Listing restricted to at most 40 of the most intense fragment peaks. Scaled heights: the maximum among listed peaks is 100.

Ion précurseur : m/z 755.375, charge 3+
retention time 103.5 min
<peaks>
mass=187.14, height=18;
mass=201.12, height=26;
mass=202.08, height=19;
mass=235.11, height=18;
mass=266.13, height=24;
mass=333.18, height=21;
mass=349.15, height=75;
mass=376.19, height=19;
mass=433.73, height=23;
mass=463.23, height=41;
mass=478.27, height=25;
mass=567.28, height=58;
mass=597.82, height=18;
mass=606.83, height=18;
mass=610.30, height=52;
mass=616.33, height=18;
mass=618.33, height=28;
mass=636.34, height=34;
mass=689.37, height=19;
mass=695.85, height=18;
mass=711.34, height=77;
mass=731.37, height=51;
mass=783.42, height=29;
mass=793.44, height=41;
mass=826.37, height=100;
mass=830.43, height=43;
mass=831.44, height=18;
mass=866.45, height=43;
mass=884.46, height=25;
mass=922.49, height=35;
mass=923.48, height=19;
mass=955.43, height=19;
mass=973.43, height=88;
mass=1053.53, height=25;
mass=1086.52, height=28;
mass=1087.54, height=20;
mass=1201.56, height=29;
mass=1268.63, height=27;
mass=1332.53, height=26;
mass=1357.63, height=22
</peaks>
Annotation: 826.37 y7+, 973.43 y8+, 711.34 y6+, 349.15 b3+, 610.30 y5+, 463.23 y4+, 1201.56 y10+, 1086.52 y9+, 1357.63 y12+, 202.08 b2+, 376.19 y3+, 689.37 b7+, 955.43 y8-H2O+, 235.11 int(SF)
Candidate peptides:
#1 NSFIGAVFAGVDLFDTFSNSR 0.99
Mods: none | Monoisotopic mass: 2263.0909 Da | Matched intensity: 45% | Stretches of unproven order: N1-S2, I4-V7, F8-A9, G10-V11, N19-R21

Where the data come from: The runs appear to be proteomic (1 µg total) injections of what may be sand samples, possibly extracted with acetic acid. They fall into two groups (e1 and e2) with three runs each. enzyme=trypsin. MS2 fragmentation method: HCD.